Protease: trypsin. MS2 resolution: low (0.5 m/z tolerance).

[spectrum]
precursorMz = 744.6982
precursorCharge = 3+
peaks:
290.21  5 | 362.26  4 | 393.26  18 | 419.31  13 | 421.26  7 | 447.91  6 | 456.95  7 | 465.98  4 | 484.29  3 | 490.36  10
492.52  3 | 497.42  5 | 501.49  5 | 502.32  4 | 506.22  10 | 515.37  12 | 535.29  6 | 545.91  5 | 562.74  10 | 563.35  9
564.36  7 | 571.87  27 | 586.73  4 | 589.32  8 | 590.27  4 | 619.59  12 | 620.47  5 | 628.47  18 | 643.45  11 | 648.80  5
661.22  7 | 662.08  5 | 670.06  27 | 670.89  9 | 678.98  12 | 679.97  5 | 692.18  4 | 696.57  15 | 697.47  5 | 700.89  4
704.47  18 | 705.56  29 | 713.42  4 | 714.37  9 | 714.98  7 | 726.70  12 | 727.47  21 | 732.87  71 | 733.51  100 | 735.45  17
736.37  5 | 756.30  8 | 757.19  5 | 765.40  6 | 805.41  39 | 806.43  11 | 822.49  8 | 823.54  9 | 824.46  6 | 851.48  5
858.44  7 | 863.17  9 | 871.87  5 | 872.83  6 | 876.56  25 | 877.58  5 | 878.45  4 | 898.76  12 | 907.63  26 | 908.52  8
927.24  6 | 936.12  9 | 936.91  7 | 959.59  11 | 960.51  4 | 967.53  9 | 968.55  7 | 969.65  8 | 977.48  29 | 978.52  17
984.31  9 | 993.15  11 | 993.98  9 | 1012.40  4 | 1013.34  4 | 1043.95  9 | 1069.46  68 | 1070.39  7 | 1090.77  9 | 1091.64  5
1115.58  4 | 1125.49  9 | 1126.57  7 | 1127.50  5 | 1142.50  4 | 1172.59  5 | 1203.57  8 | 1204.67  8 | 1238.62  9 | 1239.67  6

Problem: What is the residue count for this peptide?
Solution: 21 residues in total.

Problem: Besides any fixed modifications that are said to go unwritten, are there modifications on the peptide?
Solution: Yes, it carries oxidation on M2.

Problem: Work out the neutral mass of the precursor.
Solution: The neutral mass is 2231.073 Da, from (m/z − 1.00728) × 3.

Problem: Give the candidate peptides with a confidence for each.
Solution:
1) QM(ox)TEADHTVIITATDVAGNTK 0.99

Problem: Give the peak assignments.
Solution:
- y3, 362.26
- y4, 419.31
- y5, 490.36
- b4, 506.22
- b9++, 515.37
- y11++, 545.91
- b10++, 571.87
- y6, 589.32
- y6 13C, 590.27
- b11-H2O++ or y18+++, 619.59
- b11++, 628.47
- b12-H2O++, 670.06
- b12++, 678.98
- y7, 704.47
- b13-H2O++, 705.56
- b13++, 714.37
- y8, 805.41
- y8 13C, 806.43
- b15++, 822.49
- b16-H2O++, 863.17
- y9, 876.56
- y9 13C, 877.58
- b17++, 907.63
- b18++, 936.12
- y10-H2O, 959.59
- y10, 977.48
- y10 13C, 978.52
- b19++, 993.15
- y11, 1090.77
- y11 13C, 1091.64
- b10, 1142.50

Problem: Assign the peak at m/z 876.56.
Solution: Ion: y9. m/z: 876.56. Corresponds to the last 9 residues (ATDVAGNTK), charge 1+.

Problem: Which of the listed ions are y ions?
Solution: y3, y4, y5, y6, y7, y8, y9, y10 and y11.